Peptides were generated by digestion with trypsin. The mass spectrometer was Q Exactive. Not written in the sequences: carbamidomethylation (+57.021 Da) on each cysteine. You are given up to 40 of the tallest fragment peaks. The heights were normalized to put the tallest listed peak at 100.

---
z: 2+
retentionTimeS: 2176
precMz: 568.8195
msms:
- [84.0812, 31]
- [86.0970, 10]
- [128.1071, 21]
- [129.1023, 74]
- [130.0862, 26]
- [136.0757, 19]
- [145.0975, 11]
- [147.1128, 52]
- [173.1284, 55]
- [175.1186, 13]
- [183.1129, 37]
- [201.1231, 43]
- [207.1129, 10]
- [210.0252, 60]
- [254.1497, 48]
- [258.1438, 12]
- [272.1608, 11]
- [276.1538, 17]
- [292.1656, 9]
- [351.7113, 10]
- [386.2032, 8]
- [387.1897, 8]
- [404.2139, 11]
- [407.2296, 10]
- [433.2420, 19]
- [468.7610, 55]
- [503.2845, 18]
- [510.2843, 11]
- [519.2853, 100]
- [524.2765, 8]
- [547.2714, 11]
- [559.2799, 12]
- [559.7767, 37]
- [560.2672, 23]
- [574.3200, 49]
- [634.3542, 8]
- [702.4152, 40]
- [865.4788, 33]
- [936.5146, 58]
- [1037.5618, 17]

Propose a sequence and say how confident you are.
VTAYKAVQEK
Certainty: 99%
Alternatives: nothing close

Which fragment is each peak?
84.0812 is imm K-NH3; 129.1023 is y1-H2O; 130.0862 is y1-NH3; 136.0757 is imm Y; 147.1128 is y1; 173.1284 is a2; 183.1129 is b2-H2O; 201.1231 is b2; 254.1497 is b3-H2O; 258.1438 is y2-H2O; 272.1608 is b3; 276.1538 is y2; 292.1656 is internal YK; 351.7113 is y6(2+); 386.2032 is y3-H2O; 387.1897 is y3-NH3; 404.2139 is y3; 433.2420 is y7(2+); 468.7610 is y8(2+); 503.2845 is y4; 510.2843 is y9-H2O(2+); 519.2853 is y9(2+); 574.3200 is y5; 634.3542 is b6; 702.4152 is y6; 865.4788 is y7; 936.5146 is y8; 1037.5618 is y9

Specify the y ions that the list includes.
y1, y2, y3, y4, y5, y6, y7, y8 and y9.

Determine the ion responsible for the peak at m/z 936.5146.
At m/z 936.5146: y8, corresponding to the last 8 residues (AYKAVQEK), charge 1+.

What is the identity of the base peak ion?
The identity of the m/z 519.2853 peak is y9(2+): the last 9 residues (TAYKAVQEK), charge 2+.

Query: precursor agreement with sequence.
The m/z calculates to 568.8191, so the error is +0.6 ppm.